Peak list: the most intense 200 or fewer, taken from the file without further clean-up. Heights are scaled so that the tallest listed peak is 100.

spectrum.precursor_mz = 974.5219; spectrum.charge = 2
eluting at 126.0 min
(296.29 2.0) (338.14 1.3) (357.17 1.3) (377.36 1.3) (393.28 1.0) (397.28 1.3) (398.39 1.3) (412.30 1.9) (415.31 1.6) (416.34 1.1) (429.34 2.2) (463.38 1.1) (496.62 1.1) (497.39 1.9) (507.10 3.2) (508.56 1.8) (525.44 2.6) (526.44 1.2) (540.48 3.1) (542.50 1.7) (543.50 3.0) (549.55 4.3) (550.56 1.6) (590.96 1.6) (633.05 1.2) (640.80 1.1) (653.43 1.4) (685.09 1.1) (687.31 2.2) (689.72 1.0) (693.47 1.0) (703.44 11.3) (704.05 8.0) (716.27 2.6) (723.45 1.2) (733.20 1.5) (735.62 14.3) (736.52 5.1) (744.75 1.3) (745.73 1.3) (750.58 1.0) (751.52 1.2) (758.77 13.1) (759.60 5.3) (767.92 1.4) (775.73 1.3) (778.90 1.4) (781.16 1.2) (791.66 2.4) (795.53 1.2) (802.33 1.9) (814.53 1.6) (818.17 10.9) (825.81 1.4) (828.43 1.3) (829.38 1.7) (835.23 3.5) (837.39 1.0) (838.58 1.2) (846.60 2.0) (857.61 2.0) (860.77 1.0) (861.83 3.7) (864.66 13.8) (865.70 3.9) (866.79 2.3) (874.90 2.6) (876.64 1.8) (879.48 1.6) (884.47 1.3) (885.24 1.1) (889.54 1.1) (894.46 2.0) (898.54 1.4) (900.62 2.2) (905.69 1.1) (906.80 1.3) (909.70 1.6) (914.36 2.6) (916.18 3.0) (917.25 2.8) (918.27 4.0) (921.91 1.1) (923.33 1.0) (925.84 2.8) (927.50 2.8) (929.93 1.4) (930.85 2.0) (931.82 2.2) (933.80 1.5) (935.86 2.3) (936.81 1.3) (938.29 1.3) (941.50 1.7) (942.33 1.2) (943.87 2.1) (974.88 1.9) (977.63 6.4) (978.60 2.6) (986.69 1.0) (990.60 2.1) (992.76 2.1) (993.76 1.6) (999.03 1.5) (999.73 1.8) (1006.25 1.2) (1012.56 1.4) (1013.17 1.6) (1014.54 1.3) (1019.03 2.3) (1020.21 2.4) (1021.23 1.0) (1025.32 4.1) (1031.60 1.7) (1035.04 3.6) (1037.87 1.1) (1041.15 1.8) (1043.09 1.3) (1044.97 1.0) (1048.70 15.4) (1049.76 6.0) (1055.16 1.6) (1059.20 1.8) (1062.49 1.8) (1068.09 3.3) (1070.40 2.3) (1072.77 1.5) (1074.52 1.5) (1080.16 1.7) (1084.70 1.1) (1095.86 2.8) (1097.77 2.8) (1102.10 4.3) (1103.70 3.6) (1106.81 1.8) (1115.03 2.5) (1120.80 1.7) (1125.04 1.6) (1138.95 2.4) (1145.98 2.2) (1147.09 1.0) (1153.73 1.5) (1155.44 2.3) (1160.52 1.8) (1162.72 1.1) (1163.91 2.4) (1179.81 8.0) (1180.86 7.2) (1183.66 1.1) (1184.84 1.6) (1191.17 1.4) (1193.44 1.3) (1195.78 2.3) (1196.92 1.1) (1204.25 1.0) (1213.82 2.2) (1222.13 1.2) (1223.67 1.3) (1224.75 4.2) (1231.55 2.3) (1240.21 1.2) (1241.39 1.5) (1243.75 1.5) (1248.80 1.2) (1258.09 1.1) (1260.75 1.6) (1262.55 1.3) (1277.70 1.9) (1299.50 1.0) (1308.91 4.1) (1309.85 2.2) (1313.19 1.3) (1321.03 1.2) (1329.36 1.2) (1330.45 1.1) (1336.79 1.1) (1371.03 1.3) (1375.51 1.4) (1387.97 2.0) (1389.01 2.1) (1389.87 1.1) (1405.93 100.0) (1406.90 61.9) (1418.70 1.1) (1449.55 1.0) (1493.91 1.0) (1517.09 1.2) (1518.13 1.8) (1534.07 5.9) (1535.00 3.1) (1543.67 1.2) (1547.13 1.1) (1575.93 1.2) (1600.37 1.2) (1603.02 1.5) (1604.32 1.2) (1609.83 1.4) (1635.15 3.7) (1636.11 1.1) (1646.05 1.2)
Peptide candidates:
1) LSLTQPEMALEWFVKR | confident
Theoretical neutral mass: 1947.0288 Da | Precursor error: +0.2 ppm | Matched intensity: 52% | Measured neutral mass: 1947.029 Da
Interpreted peaks: 1405.93 is y11, 1406.90 is y11 13C, 1048.70 is y8, 735.62 is y5, 864.66 is y6, 758.77 is y12-H2O^2, 703.44 is y11^2, 818.17 is y13^2, 1179.81 is y9, 1180.86 is y9 13C, 977.63 is y7, 1049.76 is y8 13C, 1534.07 is y12, 736.52 is y5 13C, 549.55 is y4, 1308.91 is y10, 918.27 is y15^2, 865.70 is y6 13C, 1635.15 is y13, 1535.00 is y12 13C, 543.50 is b5, 525.44 is b5-H2O, 978.60 is y7 13C, 1195.78 is b11-H2O, 1213.82 is b11, 900.62 is b8, 1309.85 is y10 13C, 1387.97 is y11-H2O, 550.56 is y4 13C, 1636.11 is y13 13C, 1196.92 is b11-H2O 13C

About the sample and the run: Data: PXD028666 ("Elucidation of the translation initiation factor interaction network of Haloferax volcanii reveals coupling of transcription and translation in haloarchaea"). The sample derives from Haloferax volcanii. Sample conditions: material: cytoplasmic extract, nickel affinity eluate; extract: His6-tag co-affinity isolation, tryptic digest. Protease for the digest: trypsin. MS instrument: LTQ Orbitrap Velos | fragmentation: CID. Fragments were measured at unit resolution, so match them within 0.5 m/z.